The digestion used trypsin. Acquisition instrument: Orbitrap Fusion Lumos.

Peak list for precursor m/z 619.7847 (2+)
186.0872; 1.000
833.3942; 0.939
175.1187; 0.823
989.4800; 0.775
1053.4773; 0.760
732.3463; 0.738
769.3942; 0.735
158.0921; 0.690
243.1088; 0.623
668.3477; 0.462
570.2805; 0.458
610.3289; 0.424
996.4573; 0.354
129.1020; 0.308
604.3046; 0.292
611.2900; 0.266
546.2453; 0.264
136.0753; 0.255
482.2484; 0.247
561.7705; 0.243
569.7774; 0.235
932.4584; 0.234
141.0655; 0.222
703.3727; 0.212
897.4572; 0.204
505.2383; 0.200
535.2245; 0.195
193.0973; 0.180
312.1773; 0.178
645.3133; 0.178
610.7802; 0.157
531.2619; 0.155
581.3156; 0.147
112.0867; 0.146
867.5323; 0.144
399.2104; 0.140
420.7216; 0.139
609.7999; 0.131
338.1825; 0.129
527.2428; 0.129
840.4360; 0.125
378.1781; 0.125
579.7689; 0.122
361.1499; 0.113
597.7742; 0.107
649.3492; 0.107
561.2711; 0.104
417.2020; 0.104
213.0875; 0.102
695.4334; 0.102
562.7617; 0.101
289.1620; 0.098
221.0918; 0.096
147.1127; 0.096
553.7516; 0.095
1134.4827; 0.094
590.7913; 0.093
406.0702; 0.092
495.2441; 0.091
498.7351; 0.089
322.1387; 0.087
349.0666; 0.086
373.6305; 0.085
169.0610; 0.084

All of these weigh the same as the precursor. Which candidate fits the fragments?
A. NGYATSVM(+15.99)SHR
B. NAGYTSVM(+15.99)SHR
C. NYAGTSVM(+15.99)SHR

B
Matches (b and y ions) = 9 for A, 15 for B and 9 for C.

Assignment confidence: confident
Peak assignments: 175.1187 [y1], 312.1773 [y2], 399.2104 [y3], 546.2453 [y4], 645.3133 [y5], 732.3463 [y6], 833.3942 [y7], 417.2020 [y7^2], 996.4573 [y8], 498.7351 [y8^2], 1053.4773 [y9], 527.2428 [y9^2], 562.7617 [y10^2], 186.0872 [b2], 243.1088 [b3], 482.2484 [y4-64], 581.3156 [y5-64], 668.3477 [y6-64], 769.3942 [y7-64], 932.4584 [y8-64], 989.4800 [y9-64], 495.2441 [y9-64^2], 553.7516 [y10-18^2], 169.0610 [b2-17], 158.0921 [a2], 610.7802 [p-18^2], 193.0973 [internal GY-28], 221.0918 [internal GY], 322.1387 [internal GYT], 112.0867 [imm(R-17)], 136.0753 [imm(Y)]